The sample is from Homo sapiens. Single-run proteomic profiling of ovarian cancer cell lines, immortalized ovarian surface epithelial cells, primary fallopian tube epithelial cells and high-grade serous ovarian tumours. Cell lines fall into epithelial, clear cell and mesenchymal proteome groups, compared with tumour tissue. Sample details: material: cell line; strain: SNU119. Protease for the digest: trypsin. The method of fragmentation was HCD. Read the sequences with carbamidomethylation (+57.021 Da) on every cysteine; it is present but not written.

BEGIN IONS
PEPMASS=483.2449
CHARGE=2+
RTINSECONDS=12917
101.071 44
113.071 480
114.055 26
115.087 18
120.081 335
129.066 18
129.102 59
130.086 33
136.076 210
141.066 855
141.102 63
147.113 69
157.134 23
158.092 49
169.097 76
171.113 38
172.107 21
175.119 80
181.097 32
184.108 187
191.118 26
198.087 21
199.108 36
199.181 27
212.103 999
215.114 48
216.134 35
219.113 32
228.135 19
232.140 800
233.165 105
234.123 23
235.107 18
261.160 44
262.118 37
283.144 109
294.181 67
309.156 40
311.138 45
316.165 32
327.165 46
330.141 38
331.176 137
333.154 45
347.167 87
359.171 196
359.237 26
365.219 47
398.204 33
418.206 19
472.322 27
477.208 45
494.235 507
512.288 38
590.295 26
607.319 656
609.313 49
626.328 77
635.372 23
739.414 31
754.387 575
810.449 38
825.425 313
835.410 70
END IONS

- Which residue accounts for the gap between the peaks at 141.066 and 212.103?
  gap=71.037; residue=alanine (A); residue mass=71.037

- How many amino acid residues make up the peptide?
  It contains 8 residues.

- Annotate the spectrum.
  113.071,a1
120.081,imm F
141.066,b1
158.092,y1-NH3
175.119,y1
184.108,a2
191.118,AF-CO internal
212.103,b2
215.114,y2-NH3
219.113,AF internal
232.140,y2
233.165,FI-CO internal
261.160,FI internal
330.141,y3-NH3
331.176,a3
347.167,y3
359.171,b3
477.208,y4-NH3
494.235,y4
590.295,y5-NH3
607.319,y5
754.387,y6
825.425,y7

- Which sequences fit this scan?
  (carb)-PAFIFDGR
Reliability: near certain, 99%

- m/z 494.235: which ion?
  mz=494.235; ion=y4; description=the last 4 residues (FDGR), charge 1+

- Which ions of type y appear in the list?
  y1, y2, y3, y4, y5, y6 and y7.

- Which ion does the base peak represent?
  The signal at m/z 212.103 is annotated b2: the first 2 residues (PA), charge 1+.

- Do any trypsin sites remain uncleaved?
  It has none.